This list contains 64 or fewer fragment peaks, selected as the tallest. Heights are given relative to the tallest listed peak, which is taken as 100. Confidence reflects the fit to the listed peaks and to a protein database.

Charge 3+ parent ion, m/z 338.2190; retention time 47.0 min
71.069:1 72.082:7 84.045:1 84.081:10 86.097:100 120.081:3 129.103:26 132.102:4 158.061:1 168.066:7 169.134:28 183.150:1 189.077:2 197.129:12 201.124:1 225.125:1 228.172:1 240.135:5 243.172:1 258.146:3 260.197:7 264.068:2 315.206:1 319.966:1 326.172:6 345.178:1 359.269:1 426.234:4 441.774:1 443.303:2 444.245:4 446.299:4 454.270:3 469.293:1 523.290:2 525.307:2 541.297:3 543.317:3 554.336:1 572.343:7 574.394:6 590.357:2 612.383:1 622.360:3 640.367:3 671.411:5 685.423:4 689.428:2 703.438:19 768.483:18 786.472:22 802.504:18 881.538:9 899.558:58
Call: IPVEKSVKL (confidence 0.99)
Mods: none | Calculated monoisotopic mass: 1011.6328 Da | Mass error: +2.3 ppm | Intensity explained: 71% | Bond coverage: 8 of 8 | Source protein: WD repeat and HMG-box DNA-binding protein 1 (WDHD1, O75717) | Location: 204-212 | Order not fixed by the main ion series: none
Labelled peaks:
72.08,immonium V
84.05,immonium E-H2O
84.08,immonium K-NH3
86.10,immonium L/I
132.10,y(1)
169.13,internal PV-CO
183.15,a(2)
197.13,internal PV
228.17,internal VK
240.14,internal EK-H2O
243.17,y(2)-NH3
258.15,internal EK
260.20,y(2)
315.21,internal KSV
326.17,internal PVE
345.18,internal EKS
359.27,y(3)
441.77,y(8)-NH3²⁺
444.25,internal VEKS
446.30,y(4)
454.27,internal PVEK
541.30,internal PVEKS
574.39,y(5)
640.37,internal PVEKSV
685.42,y(6)-H2O
703.44,y(6)
802.50,y(7)
899.56,y(8)

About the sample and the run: Species sampled: Homo sapiens. Recorded for this sample: extract: MHC class I immunoprecipitated peptides. Enzyme field: none; sample not digested. The measurements were made on orbitrap.